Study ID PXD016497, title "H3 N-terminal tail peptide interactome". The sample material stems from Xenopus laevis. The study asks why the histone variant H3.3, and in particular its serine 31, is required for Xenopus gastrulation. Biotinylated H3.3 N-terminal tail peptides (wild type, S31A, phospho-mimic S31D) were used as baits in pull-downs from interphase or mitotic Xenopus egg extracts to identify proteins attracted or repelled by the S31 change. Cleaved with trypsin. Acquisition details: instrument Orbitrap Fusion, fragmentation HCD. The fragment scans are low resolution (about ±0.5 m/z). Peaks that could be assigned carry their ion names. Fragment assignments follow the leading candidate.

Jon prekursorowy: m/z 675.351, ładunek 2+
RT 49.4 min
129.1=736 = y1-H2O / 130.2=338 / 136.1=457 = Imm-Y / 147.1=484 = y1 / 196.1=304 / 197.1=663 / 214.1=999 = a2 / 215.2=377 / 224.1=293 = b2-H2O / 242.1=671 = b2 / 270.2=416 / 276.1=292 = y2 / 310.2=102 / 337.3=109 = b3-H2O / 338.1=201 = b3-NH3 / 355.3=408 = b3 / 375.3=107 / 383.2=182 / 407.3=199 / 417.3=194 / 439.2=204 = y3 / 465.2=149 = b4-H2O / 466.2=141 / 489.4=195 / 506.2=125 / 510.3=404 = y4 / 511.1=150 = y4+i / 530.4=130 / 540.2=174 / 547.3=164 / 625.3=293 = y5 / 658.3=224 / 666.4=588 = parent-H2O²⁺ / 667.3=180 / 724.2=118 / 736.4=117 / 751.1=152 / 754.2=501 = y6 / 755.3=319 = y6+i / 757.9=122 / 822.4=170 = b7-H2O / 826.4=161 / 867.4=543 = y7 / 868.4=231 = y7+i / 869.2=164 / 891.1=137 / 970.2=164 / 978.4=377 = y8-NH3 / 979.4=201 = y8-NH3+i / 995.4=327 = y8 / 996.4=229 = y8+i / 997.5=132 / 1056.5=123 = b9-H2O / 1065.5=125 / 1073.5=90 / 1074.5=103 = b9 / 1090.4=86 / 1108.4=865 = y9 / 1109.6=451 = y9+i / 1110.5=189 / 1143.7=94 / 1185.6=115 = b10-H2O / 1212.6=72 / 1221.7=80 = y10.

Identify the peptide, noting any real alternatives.
QILQLEDAYEK
Posterior probability: 99%
Alternative assignments: none

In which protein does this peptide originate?
Vacuolar protein sorting-associated protein 13C isoform X1 (vps13c.L, A0A8J1MMF3), residues 3149 to 3159; it is shared, with other genes numbering 1.

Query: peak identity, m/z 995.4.
That peak, m/z 995.4, is y8: the last 8 residues (QLEDAYEK), charge 1+.

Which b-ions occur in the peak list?
b2, b3 and b9.

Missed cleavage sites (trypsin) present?
No.